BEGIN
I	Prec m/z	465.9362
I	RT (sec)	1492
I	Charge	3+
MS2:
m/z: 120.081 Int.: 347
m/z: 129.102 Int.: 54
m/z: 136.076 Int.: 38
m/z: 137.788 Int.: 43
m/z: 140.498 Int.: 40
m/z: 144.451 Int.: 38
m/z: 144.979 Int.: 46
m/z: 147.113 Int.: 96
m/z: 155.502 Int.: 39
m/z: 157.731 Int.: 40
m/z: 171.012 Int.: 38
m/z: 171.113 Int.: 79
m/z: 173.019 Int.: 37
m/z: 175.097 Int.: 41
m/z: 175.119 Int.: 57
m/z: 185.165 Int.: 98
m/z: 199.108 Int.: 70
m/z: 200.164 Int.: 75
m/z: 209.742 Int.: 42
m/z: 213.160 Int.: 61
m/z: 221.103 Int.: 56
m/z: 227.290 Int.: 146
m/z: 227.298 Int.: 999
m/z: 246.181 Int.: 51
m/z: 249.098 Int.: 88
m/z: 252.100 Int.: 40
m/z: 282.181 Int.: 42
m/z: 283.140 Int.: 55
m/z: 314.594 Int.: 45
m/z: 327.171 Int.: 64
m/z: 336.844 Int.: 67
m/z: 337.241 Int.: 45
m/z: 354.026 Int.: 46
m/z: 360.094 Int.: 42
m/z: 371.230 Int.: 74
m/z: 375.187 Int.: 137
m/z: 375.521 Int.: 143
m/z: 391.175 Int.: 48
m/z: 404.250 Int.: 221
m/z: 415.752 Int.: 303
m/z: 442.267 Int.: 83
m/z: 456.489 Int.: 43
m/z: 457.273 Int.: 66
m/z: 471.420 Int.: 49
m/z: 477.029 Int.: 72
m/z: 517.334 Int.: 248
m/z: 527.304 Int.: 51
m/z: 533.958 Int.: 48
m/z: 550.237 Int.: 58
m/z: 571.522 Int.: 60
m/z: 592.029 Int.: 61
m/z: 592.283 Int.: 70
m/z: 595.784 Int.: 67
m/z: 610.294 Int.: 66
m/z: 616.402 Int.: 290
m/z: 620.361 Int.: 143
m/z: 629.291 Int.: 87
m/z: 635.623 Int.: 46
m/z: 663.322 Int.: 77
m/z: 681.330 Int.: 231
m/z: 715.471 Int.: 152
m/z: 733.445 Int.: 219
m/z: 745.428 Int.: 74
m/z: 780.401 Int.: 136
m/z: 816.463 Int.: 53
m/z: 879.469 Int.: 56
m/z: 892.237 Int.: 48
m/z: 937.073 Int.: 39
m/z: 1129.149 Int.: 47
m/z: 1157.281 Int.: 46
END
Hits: {"LSHANSAVVLSAVK": "99%"}
Modifications: none | Formula: C61H106N18O19 | Precursor error: -1.0 ppm | Share of listed intensity explained: 27% | Bond coverage: 7 of 13 | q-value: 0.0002 | Neutral mass: 1394.787 Da | Order not fixed by the main ion series: L1-S6, S11-A12
Ion assignments: y6 (616.402), y5 (517.334), b7 (681.330), y4 (404.250), y7 (715.471), b8 (780.401), y1 (147.113), b7-18 (663.322), internal VLSA (371.230), b6-18 (592.283), b6 (610.294), b9 (879.469), y1-18 (129.102), y2 (246.181)

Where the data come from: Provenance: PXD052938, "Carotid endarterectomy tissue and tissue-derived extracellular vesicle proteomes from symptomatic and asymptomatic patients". Sample origin: Homo sapiens. enzyme=trypsin. Instrument: Orbitrap Exploris 480 (fragmentation by HCD).